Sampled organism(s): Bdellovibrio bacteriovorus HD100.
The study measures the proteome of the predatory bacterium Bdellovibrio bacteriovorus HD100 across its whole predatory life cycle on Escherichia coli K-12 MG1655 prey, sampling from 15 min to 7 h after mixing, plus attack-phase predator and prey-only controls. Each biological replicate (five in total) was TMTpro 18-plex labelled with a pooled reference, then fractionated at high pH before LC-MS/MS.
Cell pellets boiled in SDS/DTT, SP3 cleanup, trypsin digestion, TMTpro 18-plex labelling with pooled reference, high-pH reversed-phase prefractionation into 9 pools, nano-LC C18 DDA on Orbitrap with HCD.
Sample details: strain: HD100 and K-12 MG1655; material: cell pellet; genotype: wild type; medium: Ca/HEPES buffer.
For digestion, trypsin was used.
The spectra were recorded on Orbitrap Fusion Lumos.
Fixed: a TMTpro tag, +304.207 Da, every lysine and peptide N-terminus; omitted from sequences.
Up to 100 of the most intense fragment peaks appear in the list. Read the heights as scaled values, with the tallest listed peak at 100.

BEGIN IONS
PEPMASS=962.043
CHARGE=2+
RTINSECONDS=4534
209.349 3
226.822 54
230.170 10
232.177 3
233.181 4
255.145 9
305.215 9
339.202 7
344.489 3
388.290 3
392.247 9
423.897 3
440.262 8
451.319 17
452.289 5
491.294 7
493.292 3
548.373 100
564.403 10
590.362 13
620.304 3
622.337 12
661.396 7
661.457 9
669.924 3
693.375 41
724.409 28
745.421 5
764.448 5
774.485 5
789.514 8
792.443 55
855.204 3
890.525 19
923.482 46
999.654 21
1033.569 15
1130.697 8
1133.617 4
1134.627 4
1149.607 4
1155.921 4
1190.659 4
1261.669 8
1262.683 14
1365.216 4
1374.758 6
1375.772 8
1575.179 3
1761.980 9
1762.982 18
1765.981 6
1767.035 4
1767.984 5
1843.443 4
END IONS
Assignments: {"451.319": "y1+ +K", "564.403": "y2+ +I", "890.525": "y5+ +PND", "1149.607": "y8+ +SGD", "1262.683": "y9+ +L", "491.294": "b1+ +W", "590.362": "b2+ +V", "661.396": "b3+ +A", "774.485": "b4+ +L", "1033.569": "b7+ +SGD", "305.215": "tag ion"}
Putative peptide: WVALSGDPNDIK
Probability: 99%
Modified residues: only the fixed ones
Monoisotopic mass: 1922.0759 Da
Measured neutral mass: 1922.071 Da
Residues the ladder does not order: S5-D7, P8-D10